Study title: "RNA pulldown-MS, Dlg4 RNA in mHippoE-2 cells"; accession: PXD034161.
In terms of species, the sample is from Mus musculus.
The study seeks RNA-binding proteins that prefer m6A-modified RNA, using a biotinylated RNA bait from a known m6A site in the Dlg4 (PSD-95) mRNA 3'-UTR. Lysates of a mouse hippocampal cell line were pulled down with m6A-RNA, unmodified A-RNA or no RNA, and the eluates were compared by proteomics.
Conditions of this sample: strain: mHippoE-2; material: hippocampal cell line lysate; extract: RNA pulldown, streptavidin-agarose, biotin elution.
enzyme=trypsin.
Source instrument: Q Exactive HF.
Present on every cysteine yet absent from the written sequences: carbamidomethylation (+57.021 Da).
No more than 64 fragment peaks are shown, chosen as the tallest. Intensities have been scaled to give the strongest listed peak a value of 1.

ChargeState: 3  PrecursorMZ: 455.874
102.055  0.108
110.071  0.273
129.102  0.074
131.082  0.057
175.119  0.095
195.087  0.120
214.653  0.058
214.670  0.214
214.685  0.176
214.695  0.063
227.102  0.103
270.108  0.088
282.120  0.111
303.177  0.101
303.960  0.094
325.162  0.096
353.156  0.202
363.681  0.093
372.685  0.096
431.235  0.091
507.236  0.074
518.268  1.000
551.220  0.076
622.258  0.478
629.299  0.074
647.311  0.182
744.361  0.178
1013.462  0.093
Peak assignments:
175.119,y1 +R
303.177,y2 +Q
431.235,y3 +Q
518.268,y4 +S
647.311,y5 +E
744.361,y6 +P
372.685,y6²⁺
1013.462,y9 +PGD
353.156,b4
507.236,b6 +PG
622.258,b7 +D
629.299,y5-H2O
363.681,y6-H2O²⁺
131.082,a2
325.162,a4
195.087,internal GH
227.102,internal PE
270.108,internal PGD
282.120,internal SGH
102.055,immonium E
110.071,immonium H
Top hit: ASGHPGDPESQQR - secure, 99%
Modifications: none; Molecular formula: C54H84N20O22; Bond coverage: 8 of 12; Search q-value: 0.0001; Stretches of unproven order: A1-H4, P5-G6